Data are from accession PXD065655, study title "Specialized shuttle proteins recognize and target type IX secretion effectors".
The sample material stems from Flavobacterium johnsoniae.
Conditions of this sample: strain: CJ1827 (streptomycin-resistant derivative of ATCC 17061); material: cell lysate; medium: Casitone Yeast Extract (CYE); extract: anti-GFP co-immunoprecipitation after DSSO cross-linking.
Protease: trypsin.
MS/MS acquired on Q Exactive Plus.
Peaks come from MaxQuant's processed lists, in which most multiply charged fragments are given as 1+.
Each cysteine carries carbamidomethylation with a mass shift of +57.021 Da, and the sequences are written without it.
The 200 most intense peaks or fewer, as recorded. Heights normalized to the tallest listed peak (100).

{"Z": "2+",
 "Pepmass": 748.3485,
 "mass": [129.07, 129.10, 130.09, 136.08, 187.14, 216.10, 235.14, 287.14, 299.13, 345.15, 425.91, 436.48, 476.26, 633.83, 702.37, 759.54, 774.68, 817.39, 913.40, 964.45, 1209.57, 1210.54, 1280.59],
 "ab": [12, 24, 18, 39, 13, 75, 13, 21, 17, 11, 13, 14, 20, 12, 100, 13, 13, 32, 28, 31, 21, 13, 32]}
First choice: TNAGSTFDPESELK - highly likely
Monoisotopic mass: 1494.6838 Da; Precursor mass error: -0.9 ppm; Matched intensity: 66%; Cleavages seen: 6 of 13; From protein: Subtilase family protein (SAMN05444388_101751, A0A1M5H8U8); Species: Flavobacterium johnsoniae; Precursor neutral mass: 1494.682 Da; Peptide ends: one end was not made by the enzyme; Order not shown by the fragments: T1-N2, G4-T6, P9-E10, S11-K14
Labelled peaks:
476.26	y4
702.37	y6
817.39	y7
964.45	y8
1209.57	y11
1280.59	y12
216.10	b2
287.14	b3
129.10	y1-H2O
130.09	y1-NH3
129.07	AG internal